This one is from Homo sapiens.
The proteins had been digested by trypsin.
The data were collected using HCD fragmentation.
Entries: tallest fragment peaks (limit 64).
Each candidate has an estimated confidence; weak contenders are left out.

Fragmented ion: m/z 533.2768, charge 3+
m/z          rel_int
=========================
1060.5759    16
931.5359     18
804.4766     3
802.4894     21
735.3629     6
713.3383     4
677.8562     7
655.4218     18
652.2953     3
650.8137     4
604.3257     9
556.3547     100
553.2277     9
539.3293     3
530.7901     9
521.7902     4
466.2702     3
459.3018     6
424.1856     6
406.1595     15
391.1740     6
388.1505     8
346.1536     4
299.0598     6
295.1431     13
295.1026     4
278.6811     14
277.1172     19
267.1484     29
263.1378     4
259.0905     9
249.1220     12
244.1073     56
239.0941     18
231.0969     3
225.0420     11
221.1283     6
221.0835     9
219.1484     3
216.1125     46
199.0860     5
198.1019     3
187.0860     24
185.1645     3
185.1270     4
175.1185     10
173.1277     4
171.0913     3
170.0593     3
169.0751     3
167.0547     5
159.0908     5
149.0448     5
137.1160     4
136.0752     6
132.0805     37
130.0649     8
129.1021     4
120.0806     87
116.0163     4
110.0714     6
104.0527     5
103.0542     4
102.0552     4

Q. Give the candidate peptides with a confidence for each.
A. GWFFEEFVPGVKR
ID confidence: 99%

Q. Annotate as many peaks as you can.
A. {"175.1185": "y1+", "459.3018": "y4+", "556.3547": "y5+", "278.6811": "y5++", "655.4218": "y6+", "802.4894": "y7+", "931.5359": "y8+", "466.2702": "y8++", "1060.5759": "y9+", "530.7901": "y9++", "604.3257": "y10++", "677.8562": "y11++", "244.1073": "b2+", "391.1740": "b3+", "539.3293": "y5-NH3+", "521.7902": "y9-H2O++", "216.1125": "a2+", "231.0969": "int(EE-CO)", "249.1220": "int(FE-CO)", "259.0905": "int(EE)", "267.1484": "int(FF-CO)", "277.1172": "int(FE)", "295.1431": "int(FF)", "388.1505": "int(FEE-H2O)", "406.1595": "int(FEE)", "424.1856": "int(FFE)", "553.2277": "int(FFEE)", "102.0552": "Imm-E", "120.0806": "Imm-F", "159.0908": "Imm-W"}

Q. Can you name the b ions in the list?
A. b2 and b3.

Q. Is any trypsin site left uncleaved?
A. Missed after K12; count 1.

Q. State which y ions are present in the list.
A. y1, y4, y5, y6, y7, y8, y9, y10 and y11.

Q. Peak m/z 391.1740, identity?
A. The identity of the m/z 391.1740 peak is b3+: the first 3 residues (GWF), charge 1+.